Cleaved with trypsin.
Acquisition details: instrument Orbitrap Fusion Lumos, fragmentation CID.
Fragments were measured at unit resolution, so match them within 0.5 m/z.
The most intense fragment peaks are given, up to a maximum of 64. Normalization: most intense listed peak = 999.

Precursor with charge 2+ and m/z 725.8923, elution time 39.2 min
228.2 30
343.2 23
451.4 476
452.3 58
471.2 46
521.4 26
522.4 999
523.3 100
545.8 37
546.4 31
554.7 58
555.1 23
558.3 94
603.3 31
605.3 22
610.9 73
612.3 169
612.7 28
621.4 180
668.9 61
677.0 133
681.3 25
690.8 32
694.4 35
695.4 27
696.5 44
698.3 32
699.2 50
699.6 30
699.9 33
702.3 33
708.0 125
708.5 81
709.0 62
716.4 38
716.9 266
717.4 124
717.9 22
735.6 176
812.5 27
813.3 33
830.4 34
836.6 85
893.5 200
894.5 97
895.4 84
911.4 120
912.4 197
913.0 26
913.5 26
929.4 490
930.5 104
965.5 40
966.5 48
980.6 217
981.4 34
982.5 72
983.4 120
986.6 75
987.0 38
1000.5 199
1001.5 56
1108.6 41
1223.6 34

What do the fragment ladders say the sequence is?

The precursor is at m/z 725.8923, its charge is 2+, and its neutral mass is 1449.770 Da.

y-ion ladder, read starting at the C-terminus, from H2O plus a proton (19.018):
y1 451.4: +432.4 = K(+304.21)
y2 522.4: +71.0 = A
y3 621.4: +99.0 = V
y4 735.6: +114.2 = N
y5 836.6: +101.0 = T
y6 893.5: +56.9 = G
y7 980.6: +87.1 = S
y8 1108.6: +128.0 = Q
y9 1223.6: +115.0 = D
Delta (MH+ - last y): 227.2 = a gap that could be A + R, or L/I + N, or Q + V

Take a proton (1.007) as the start and read the b series from the N-terminus:
b2 228.2: +227.2 = a gap that could be A + R, or L/I + N, or Q + V
b3 343.2: +115.0 = D
b4 471.2: +128.0 = Q
b5 558.3: +87.1 = S
b7 716.4: +158.1 = a gap that could be A + S, or G + T
b8 830.4: +114.0 = N
b9 929.4: +99.0 = V
b10 1000.5: +71.1 = A
Mass difference, last b ion to MH+ minus H2O: 432.3 = K(+304.21)

That gives [227.2]DQSGTNVAK(tmtpro); these steps do not settle the rest.

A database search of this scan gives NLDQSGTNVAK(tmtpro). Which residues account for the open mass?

NL accounts for the 227.2 gap (calc. 227.127).
Whole peptide: calculated 1449.775 Da, measured 1449.770.

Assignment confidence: 0.99
Peak annotations: y2+ at 522.4 | b9+ at 929.4 | y1+ at 451.4 | parent-H2O++ at 716.9 | y7+ at 980.6 | y6+ at 893.5 | b10+ at 1000.5 | b9-NH3+ at 912.4 | y3+ at 621.4 | y4+ at 735.6 | y9++ at 612.3 | b9-H2O+ at 911.4 | b10-NH3+ at 983.4 | b9+ M+1 at 930.5 | y2+ M+1 at 523.3 | y6+ M+1 at 894.5 | b5+ at 558.3 | y5+ at 836.6 | b10-H2O+ at 982.5 | y10++ at 668.9 | y1+ M+1 at 452.3 | b10+ M+1 at 1001.5 | b7-NH3+ at 699.2 | b4+ at 471.2 | y8+ at 1108.6 | b7+ at 716.4 | b8+ at 830.4 | y9+ at 1223.6 | y7+ M+1 at 981.4 | b8-NH3+ at 813.3 | b7-H2O+ at 698.3 | b2+ at 228.2 | b8-H2O+ at 812.5 | b3+ at 343.2